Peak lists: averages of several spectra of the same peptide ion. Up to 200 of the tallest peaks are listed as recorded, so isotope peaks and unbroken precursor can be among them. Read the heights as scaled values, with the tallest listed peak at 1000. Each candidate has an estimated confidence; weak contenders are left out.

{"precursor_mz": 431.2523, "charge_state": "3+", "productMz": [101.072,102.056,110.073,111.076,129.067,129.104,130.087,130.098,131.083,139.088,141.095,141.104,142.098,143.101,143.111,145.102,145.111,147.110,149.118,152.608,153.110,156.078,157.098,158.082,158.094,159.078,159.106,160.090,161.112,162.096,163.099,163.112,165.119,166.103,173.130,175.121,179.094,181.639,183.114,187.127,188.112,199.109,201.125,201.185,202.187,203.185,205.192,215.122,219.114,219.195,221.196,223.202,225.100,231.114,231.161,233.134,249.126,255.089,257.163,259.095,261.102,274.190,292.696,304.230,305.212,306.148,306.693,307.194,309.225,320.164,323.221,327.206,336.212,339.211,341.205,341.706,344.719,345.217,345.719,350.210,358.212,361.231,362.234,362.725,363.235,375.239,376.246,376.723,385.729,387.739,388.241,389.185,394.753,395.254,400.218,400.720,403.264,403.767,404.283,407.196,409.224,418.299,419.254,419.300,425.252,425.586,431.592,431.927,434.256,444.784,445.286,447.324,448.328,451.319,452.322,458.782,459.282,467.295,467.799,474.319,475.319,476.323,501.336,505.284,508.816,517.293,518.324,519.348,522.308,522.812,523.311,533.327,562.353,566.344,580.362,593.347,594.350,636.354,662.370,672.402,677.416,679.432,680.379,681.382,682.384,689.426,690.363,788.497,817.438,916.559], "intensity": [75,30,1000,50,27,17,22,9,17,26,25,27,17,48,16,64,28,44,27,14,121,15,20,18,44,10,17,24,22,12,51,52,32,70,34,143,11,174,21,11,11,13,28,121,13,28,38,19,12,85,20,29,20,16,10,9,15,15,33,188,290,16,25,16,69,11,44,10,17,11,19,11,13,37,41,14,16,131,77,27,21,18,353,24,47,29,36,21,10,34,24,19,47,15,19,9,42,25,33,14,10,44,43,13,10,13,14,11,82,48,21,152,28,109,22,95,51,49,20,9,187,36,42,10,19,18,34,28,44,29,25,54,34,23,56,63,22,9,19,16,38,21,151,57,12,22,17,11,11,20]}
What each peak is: y(1) 175.121, y(2) 274.190, y(3) 375.239, y(4) 522.308, y(5) 593.347, y(6) 680.379, y(7) 817.438, y(7)++ 409.224, b(1) 362.234, b(2) 475.319, b(3)++ 306.693, b(4)++ 350.210, b(5)++ 385.729, y(1)-NH3 158.094, y(2)-NH3 257.163, y(3)-NH3 358.212, y(4)-NH3 505.284, y(6)-H2O 662.370, y(7)-H2O++ 400.218, b(4)-H2O++ 341.205, b(5)-H2O++ 376.723, a(2) 447.324, prec-H2O+++ 425.252, prec-NH3+++ 425.586, int. SA-CO 131.083, int. SA 159.078, int. TV-CO 173.130, int. TV-H2O 183.114, int. TV 201.125, int. AF 219.114, int. HS 225.100, int. FT-H2O 231.114, int. FT 249.126, int. SAF 306.148, int. AFT 320.164, int. SAFT 407.196, Imm-H 110.073, cleaved tag 305.212, Imm-H M+1 111.076, b(3)++ M+1 307.194, b(4)-H2O++ M+1 341.706, b(1) M+1 363.235, y(7)-H2O++ M+1 400.720, a(2) M+1 448.328, b(2) M+1 476.323, y(4) M+1 523.311, y(5) M+1 594.350, y(6) M+1 681.382, y(6) M+2 682.384
Candidate sequences:
1. [iTRAQ8plex]-GLHSAFTVR: 99%
Calculated mass: 1290.7351 Da
Matched intensity: 44%
Source protein: Large ribosomal subunit protein bL19 (rplS, P0A7K6)
Position in protein: 54-62

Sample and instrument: Source organism: Escherichia coli. Fragmentation type: HCD.